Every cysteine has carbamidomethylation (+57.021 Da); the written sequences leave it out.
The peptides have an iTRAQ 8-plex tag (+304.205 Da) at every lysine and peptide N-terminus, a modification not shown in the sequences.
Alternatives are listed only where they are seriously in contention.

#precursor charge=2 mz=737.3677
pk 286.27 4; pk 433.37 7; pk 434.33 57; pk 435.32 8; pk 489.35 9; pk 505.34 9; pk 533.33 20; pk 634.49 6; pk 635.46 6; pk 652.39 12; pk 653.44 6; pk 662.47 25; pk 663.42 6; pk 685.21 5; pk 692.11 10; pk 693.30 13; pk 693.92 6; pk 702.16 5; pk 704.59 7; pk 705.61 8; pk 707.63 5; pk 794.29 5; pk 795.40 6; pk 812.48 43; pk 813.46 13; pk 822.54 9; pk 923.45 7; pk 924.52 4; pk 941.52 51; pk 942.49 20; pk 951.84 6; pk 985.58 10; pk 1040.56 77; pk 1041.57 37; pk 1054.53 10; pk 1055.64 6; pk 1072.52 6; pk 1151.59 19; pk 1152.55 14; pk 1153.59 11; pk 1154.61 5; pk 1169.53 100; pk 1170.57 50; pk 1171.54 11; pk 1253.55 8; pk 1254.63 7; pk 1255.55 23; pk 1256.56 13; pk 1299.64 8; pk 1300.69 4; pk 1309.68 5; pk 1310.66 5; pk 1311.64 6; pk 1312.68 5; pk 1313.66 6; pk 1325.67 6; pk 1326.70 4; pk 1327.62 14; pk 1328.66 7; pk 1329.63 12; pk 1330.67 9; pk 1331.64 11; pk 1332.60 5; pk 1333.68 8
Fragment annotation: 489.35 (y4), 652.39 (y5), 812.48 (y6), 941.52 (y7), 1040.56 (y8), 434.33 (b1), 533.33 (b2), 662.47 (b3), 822.54 (b4), 985.58 (b5), 1072.52 (b6), 1299.64 (b8), 286.27 (y2-NH3), 635.46 (y5-NH3), 795.40 (y6-NH3), 923.45 (y7-H2O), 1054.53 (b6-H2O), 505.34 (a2), 435.32 (b1 iso1), 653.44 (y5 iso1), 663.42 (b3 iso1), 813.46 (y6 iso1), 942.49 (y7 iso1), 1041.57 (y8 iso1), 1055.64 (b6-H2O iso1), 1300.69 (b8 iso1)
Assignment: EVECYSVQR - 99%
Chemical formula: C55[13C]7H100N17[15N]O21S | Calculated mass: 1472.7236 Da | Matched intensity: 51% | Bonds covered: 7 of 8 | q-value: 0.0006 | Measured neutral mass: 1472.721 Da

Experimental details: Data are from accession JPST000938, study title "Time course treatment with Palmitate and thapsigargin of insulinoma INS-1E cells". Organism(s): Rattus rattus. Conditions of this sample: material: INS-1E insulinoma cells; strain: INS-1E. Protein digestion was performed with trypsin. Instrument: LTQ Orbitrap Velos; fragmentation: CID. Expect fragment mass errors of up to 0.5 m/z.